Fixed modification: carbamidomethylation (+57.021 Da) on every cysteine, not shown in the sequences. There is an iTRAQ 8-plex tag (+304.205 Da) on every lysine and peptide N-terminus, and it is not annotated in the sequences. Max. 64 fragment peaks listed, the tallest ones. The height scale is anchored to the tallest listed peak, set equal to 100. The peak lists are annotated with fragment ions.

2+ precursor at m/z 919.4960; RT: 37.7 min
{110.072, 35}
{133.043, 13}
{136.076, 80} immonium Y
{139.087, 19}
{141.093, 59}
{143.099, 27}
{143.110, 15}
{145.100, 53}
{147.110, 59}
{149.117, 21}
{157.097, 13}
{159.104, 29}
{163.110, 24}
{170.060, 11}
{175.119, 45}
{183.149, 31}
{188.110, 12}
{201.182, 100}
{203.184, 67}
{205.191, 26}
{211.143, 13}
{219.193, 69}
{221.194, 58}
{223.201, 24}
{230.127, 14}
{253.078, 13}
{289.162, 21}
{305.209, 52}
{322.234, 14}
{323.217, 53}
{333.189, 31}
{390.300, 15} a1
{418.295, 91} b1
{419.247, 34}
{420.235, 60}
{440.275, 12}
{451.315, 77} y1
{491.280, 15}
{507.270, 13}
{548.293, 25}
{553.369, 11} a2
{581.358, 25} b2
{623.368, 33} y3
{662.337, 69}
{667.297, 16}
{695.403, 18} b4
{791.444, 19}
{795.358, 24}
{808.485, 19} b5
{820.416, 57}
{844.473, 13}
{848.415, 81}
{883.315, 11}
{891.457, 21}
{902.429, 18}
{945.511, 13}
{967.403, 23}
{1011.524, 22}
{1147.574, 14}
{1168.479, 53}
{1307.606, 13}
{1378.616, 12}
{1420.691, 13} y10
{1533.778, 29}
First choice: LYGGIYEDGDK 0.99
Chemical formula: C69[13C]14H128N18[15N]2O26
Calculated monoisotopic mass: 1836.9719 Da
Precursor mass error: +3.0 ppm
Intensity explained: 19%
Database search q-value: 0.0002
From protein: Putative kelch domain-containing protein 4 (C7M84_008691, A0A423T8W9)
Location: 363-373
Organism: Penaeus vannamei
Precursor neutral mass: 1836.977 Da
Cleavage: one end was not made by the enzyme

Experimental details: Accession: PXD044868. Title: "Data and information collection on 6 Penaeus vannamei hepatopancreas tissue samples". In terms of species, the sample is from Penaeus vannamei. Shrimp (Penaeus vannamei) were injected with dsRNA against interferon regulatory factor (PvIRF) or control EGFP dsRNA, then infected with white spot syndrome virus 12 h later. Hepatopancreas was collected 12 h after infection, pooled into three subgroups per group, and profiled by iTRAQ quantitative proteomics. Protease used: trypsin. Mass spectrometer used: Q Exactive HF.